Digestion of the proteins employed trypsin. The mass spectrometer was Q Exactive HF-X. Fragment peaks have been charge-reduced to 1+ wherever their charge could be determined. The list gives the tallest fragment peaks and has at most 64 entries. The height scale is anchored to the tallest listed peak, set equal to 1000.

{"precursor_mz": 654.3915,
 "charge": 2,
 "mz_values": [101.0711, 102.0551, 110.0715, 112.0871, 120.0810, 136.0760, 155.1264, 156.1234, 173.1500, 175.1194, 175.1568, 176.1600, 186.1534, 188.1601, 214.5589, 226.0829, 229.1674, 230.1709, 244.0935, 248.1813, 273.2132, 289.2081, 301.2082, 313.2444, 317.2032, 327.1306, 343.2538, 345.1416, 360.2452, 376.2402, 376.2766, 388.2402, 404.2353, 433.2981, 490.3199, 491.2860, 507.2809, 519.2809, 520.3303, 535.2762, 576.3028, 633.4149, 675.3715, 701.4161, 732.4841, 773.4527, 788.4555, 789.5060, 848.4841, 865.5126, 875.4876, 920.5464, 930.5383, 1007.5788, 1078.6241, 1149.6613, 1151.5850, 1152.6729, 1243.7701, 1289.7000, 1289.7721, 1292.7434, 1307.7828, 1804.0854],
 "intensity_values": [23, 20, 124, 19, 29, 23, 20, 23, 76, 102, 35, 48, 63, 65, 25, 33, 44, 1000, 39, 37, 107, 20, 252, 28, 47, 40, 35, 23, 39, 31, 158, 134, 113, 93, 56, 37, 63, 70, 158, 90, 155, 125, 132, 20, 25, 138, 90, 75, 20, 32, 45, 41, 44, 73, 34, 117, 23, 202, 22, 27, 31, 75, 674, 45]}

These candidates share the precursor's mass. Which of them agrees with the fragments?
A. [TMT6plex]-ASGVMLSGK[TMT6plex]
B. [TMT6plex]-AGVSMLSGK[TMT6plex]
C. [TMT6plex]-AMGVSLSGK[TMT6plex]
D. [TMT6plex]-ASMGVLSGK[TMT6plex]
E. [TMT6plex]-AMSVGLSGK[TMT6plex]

D, that is, [TMT6plex]-ASMGVLSGK[TMT6plex].

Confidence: almost certain, 99%
Ion assignments:
- cleaved tag, 230.1709
- a1, 273.2132
- b1, 301.2082
- a2, 360.2452
- y1, 376.2766
- b2, 388.2402
- y2, 433.2981
- a3, 491.2860
- b3, 519.2809
- y3, 520.3303
- b4, 576.3028
- y4, 633.4149
- b5, 675.3715
- y5, 732.4841
- b6, 788.4555
- y6, 789.5060
- b7, 875.4876
- y7, 920.5464
- y8, 1007.5788
- parent, 1307.7828